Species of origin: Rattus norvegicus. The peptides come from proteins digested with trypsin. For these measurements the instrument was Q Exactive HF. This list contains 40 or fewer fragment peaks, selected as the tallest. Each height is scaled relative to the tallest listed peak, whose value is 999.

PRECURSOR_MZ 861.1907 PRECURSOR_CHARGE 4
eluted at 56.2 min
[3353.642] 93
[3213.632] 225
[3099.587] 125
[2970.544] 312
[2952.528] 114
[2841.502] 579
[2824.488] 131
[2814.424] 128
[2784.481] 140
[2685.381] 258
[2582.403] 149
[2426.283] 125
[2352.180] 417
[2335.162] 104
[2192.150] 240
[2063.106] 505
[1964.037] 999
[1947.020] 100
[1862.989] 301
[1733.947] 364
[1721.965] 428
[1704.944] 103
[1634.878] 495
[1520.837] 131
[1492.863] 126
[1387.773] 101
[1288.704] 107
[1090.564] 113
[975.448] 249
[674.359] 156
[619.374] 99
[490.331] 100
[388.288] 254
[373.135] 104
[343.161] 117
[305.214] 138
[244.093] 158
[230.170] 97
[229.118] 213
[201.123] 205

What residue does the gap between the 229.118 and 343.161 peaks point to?
With a residue mass of 114.043, asparagine (N) matches the gap of 114.043.

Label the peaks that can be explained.
- y6, 674.359
- y9, 975.448
- y11, 1520.837
- y12, 1634.878
- y13, 1733.947
- y14, 1862.989
- y15, 1964.037
- y16, 2063.106
- y17, 2192.150
- y18, 2352.180
- y19, 2784.481
- y20, 2841.502
- y21, 2970.544
- y22, 3099.587
- y23, 3213.632
- b2, 229.118
- b3, 343.161
- b7, 1090.564
- y15-NH3, 1947.020
- y18-NH3, 2335.162
- y20-NH3, 2824.488
- y21-H2O, 2952.528
- a2, 201.123
- internal EN, 244.093
- internal ENE, 373.135
- internal GK(tmtpro), 490.331
- internal EGK(tmtpro), 619.374
- intact tag, 305.214

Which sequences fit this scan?
1) VENEEGK(tmtpro)C(cam)EVTEVNK(tmtpro)LDGEASINNR: 0.99

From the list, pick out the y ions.
y6, y9, y11, y12, y13, y14, y15, y16, y17, y18, y19, y20, y21, y22 and y23.

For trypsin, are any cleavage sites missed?
Missed cleavages: 2; C-terminal to K7 and K15.

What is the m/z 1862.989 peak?
The signal at m/z 1862.989 is annotated y14: the last 14 residues (EVNKLDGEASINNR), charge 1+.

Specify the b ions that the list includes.
b2, b3 and b7.